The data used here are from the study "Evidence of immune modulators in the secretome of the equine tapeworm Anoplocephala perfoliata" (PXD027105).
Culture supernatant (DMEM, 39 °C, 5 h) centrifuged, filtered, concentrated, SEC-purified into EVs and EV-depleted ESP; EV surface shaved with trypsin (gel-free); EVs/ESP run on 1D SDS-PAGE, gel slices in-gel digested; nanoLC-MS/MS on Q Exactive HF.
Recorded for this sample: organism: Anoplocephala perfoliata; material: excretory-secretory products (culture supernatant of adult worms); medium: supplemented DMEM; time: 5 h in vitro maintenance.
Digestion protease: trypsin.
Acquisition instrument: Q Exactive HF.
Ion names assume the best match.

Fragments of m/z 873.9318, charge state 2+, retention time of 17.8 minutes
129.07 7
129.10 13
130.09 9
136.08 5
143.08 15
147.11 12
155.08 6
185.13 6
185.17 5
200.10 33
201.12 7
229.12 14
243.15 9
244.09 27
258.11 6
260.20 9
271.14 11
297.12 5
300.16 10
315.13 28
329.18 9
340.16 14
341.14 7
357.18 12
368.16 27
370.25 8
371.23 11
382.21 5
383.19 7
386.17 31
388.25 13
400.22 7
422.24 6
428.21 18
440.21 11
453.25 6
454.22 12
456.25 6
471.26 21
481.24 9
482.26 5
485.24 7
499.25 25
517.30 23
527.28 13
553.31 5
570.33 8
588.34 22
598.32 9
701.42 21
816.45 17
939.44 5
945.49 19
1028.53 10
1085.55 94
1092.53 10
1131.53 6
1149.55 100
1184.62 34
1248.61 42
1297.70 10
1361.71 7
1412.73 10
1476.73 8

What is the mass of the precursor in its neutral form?
The calculation (m/z − 1.00728) × 2 returns 1745.849 Da.

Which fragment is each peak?
y1 = 147.11 | y2 = 260.20 | y3 = 388.25 | y4 = 517.30 | y5 = 588.34 | y6 = 701.42 | y7 = 816.45 | y8 = 945.49 | y9 = 1092.53 | y10 = 1149.55 | y11 = 1248.61 | y12 = 1361.71 | y13 = 1476.73 | b2 = 143.08 | b3 = 200.10 | b4 = 271.14 | b5 = 386.17 | b7 = 598.32 | y1-H2O = 129.10 | y1-NH3 = 130.09 | y3-H2O = 370.25 | y3-NH3 = 371.23 | y5-H2O = 570.33 | y9-CH4SO = 1028.53 | y10-CH4SO = 1085.55 | y10-H2O = 1131.53 | y11-CH4SO = 1184.62 | y12-CH4SO = 1297.70 | y13-CH4SO = 1412.73 | b5-H2O = 368.16 | b6-H2O = 481.24 | a4 = 243.15 | int. AG = 129.07 | int. LA = 185.13 | int. DL-CO = 201.12 | int. DL = 229.12 | int. GAD = 244.09 | int. EQ = 258.11 | int. ADL = 300.16 | int. AGAD = 315.13 | int. GADL = 357.18

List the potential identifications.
{"AAGADLVGM(ox)EDLAEQIK": "99%"}

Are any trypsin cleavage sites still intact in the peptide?
Count: 0.

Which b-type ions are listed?
b2, b3, b4, b5 and b7.

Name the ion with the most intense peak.
m/z 1149.55 is assigned as y10, that is, the last 10 residues (GMEDLAEQIK), charge 1+.